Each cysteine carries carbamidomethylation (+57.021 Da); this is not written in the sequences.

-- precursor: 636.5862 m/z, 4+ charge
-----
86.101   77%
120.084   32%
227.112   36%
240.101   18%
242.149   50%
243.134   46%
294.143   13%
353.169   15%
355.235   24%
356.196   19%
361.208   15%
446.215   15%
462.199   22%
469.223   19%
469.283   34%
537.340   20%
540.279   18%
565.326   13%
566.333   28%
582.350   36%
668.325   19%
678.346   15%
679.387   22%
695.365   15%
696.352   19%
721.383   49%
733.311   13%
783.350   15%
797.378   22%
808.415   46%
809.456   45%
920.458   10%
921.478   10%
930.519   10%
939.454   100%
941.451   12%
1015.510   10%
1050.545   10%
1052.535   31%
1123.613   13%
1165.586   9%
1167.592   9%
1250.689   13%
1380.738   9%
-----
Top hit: LQLLNPEIEAEQILMSPNSYIK
Confidence: high, 90%
PTMs: none
Calculated mass: 2542.3353 Da
Precursor mass error: -7.7 ppm
Intensity explained: 33%
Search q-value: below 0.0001
From protein: Nuclear pore membrane glycoprotein 210 (NUP210, Q8TEM1)
Residues: 1286-1307
Species: Homo sapiens
Observed mass: 2542.316 Da
Matched peaks: b2 at 242.149 | b3 at 355.235 | int(PNSY) at 462.199 | int(PEIE) at 469.223 | b5-NH3 at 565.326 | y6 at 721.383 | y7 at 808.415 | y8 at 939.454 | y9 at 1052.535

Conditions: Source species: Homo sapiens. The sample: strain: 201B7 induced pluripotent stem cell line (passage 32); material: cell lysate tryptic digest. Protease for the digest: trypsin. Instrument of acquisition: TripleTOF 5600.